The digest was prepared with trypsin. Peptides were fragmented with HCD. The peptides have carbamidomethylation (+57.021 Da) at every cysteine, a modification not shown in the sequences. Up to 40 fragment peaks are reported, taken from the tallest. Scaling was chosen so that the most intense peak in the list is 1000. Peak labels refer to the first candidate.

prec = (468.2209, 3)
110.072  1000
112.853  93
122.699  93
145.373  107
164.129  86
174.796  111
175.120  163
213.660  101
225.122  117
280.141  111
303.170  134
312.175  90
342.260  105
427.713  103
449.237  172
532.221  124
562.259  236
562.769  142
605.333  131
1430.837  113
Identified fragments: immonium H = 110.072 | y1 = 175.120 | y3++ = 225.122 | b3 = 280.141 | y5++ = 303.170 | y2 = 312.175 | y3 = 449.237 | b5 = 532.221 | y9++ = 562.259 | y5 = 605.333
Assignment: AAHHDEHGVHHR
Confidence: confident, 99%
PTMs: none
Specificity: one end was not made by the enzyme
Order not fixed by the main ion series: A1-H3, H4-D5, E6-H7, G8-V9